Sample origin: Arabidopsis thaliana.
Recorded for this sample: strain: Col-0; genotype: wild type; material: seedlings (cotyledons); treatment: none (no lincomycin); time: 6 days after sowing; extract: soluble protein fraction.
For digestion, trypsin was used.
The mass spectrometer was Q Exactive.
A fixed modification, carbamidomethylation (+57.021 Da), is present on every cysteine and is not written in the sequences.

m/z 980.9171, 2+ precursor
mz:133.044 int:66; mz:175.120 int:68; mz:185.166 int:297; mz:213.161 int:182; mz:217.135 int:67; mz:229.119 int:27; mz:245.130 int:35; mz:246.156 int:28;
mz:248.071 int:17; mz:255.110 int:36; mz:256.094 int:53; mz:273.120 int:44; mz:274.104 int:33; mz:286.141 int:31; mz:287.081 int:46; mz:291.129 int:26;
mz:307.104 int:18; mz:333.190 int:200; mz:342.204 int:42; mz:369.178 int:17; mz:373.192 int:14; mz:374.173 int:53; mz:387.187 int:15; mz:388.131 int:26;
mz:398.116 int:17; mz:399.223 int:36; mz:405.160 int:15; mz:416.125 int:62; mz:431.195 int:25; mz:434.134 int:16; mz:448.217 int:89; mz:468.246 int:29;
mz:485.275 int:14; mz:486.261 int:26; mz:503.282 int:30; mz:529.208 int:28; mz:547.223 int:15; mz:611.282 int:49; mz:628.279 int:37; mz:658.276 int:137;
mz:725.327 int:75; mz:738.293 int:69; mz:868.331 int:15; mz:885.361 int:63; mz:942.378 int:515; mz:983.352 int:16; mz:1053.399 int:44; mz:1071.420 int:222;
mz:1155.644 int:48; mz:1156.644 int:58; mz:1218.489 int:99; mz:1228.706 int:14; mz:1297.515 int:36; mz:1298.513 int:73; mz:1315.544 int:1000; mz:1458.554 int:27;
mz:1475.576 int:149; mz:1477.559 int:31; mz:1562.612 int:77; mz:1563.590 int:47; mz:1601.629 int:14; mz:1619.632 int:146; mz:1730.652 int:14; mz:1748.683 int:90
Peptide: LVEGSCPFEGCNYDSAR
Probability: 0.99
PTMs: only the fixed ones; Calculated mass: 1959.8091 Da; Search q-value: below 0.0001; Precursor neutral mass: 1959.820 Da; Order not shown by the fragments: L1-V2
Explained peaks: 175.120 y(1) +R; 246.156 y(2) +A; 333.190 y(3) +S; 448.217 y(4) +D; 611.282 y(5) +Y; 725.327 y(6) +N; 885.361 y(7) +C; 942.378 y(8) +G; 1071.420 y(9) +E; 1218.489 y(10) +F; 1315.544 y(11) +P; 658.276 y(11)++; 1475.576 y(12) +C; 738.293 y(12)++; 1562.612 y(13) +S; 1619.632 y(14) +G; 1748.683 y(15) +E; 213.161 b(2) +LV; 342.204 b(3) +E; 399.223 b(4) +G; 486.261 b(5) +S; 431.195 y(4)-NH3; 868.331 y(7)-NH3; 1298.513 y(11)-NH3; 1458.554 y(12)-NH3; 1601.629 y(14)-H2O; 1730.652 y(15)-H2O; 468.246 b(5)-H2O; 628.279 b(6)-H2O; 185.166 a(2); 217.135 int PF-CO; 229.119 int VE; 245.130 int PF; 248.071 int SC; 256.094 int EGS-H2O; 274.104 int EGS; 286.141 int VEG; 374.173 int PFE; 405.160 int CPF; 434.134 int EGSC; 133.044 Imm-C(cam)